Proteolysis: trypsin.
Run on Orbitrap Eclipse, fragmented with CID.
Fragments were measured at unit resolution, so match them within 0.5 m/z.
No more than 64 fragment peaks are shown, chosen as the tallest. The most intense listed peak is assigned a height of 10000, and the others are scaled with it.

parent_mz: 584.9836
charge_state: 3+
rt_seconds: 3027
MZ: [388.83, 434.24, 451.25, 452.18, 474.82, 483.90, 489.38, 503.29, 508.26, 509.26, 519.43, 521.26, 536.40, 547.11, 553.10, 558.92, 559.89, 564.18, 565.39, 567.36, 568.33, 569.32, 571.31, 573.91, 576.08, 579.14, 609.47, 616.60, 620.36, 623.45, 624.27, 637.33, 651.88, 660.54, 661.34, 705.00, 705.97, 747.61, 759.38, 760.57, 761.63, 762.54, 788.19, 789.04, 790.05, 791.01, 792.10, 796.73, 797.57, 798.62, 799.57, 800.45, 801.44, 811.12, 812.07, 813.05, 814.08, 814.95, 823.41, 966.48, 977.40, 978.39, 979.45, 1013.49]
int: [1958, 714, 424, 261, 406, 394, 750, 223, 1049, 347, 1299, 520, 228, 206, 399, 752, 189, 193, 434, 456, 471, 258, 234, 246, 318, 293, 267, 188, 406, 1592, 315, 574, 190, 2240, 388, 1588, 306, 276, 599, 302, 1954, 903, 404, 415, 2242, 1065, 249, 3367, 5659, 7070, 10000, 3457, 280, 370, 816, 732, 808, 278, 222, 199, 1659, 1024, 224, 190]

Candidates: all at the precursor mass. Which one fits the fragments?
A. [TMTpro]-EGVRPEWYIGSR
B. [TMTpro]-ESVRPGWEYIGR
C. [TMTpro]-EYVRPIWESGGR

Choose B, [TMTpro]-ESVRPGWEYIGR.

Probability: 99%
Annotated peaks: 388.83 -> b4++; 434.24 -> b1; 489.38 -> y8++; 503.29 -> b2-H2O; 508.26 -> y4; 509.26 -> y4 13C; 521.26 -> b2; 567.36 -> y9++; 623.45 -> b8++; 637.33 -> y5; 660.54 -> y11++; 705.00 -> b9++; 761.63 -> b10++; 790.05 -> b11++; 823.41 -> y6; 977.40 -> y8; 978.39 -> y8 13C